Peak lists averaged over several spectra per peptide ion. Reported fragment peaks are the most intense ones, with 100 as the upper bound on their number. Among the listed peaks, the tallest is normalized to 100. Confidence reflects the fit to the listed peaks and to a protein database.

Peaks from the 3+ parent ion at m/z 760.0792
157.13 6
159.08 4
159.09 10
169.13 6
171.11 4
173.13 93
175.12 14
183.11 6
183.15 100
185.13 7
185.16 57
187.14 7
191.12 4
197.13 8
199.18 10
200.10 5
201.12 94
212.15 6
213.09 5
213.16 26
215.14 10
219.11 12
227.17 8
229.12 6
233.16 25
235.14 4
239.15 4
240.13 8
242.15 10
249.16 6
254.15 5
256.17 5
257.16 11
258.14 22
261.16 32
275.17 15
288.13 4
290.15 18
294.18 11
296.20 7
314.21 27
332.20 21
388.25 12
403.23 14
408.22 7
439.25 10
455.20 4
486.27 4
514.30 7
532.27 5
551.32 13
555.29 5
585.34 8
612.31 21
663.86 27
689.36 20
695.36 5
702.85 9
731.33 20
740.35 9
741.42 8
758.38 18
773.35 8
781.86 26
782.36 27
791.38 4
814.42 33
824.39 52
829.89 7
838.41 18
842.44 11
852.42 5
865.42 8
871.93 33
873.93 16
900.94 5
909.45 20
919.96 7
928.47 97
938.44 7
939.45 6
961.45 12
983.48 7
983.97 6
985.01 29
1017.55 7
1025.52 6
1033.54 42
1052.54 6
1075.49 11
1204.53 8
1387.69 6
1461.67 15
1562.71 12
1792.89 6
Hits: {"VLPIIDWDNRTIYQYLQK": "high, 99%"}
Modified residues: none | Elemental formula: C107H164N26O29 | Monoisotopic mass: 2277.2158 Da | Share of listed intensity explained: 32% | Taxon: Escherichia coli
Peak identities:
159.09  imm(W)
185.16  a2
213.16  b2
257.16  y2-H2O
258.14  y2-NH3
275.17  y2
388.25  y3
439.25  internal-PIID
455.20  internal-YQY
551.32  y4
663.86  y10²⁺
689.36  y16³⁺
740.35  internal-PIIDWD
814.42  y12²⁺
842.44  y6
871.93  y13²⁺
919.96  y14-NH3²⁺
928.47  y14²⁺
985.01  y15²⁺
1033.54  y16²⁺

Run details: The sample derives from Escherichia coli. Spectra were acquired by HCD fragmentation.